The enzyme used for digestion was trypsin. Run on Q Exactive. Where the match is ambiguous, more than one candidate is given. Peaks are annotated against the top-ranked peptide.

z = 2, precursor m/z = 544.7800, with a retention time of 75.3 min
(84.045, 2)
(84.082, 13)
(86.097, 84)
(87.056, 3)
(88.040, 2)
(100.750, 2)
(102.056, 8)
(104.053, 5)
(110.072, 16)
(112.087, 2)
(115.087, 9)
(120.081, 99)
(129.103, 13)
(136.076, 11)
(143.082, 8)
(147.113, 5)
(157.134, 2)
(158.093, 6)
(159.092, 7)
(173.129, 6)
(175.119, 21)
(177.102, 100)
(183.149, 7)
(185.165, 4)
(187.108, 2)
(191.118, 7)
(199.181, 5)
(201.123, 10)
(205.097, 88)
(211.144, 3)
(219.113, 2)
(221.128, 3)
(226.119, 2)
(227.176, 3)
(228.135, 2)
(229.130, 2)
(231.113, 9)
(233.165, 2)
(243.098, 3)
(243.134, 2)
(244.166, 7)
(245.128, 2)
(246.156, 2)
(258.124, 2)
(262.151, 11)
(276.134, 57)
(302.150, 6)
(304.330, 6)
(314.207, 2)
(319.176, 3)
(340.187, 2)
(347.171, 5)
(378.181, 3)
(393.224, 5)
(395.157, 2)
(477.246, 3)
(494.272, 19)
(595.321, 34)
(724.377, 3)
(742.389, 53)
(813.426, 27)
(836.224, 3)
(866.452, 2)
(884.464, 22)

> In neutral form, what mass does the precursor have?
1087.545 Da, from (m/z − 1.00728) × 2.

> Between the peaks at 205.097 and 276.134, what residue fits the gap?
The gap comes to 71.037. The residue that fits is alanine (A), residue mass 71.037.

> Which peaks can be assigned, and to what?
175.119  y(1) +R
246.156  y(2) +A
393.224  y(3) +F
494.272  y(4) +T
595.321  y(5) +T
742.389  y(6) +F
813.426  y(7) +A
884.464  y(8) +A
205.097  b(2) +GF
276.134  b(3) +A
347.171  b(4) +A
158.093  y(1)-NH3
229.130  y(2)-NH3
477.246  y(4)-NH3
724.377  y(6)-H2O
866.452  y(8)-H2O
258.124  b(3)-H2O
177.102  a(2)
319.176  a(4)
115.087  int. AA-CO
143.082  int. AA
191.118  int. FA-CO
219.113  int. FA
112.087  immonium R-NH3
120.081  immonium F

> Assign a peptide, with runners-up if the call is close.
GFAAFTTFAR
Chance of being right: 99%

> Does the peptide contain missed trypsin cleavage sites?
Count: 0.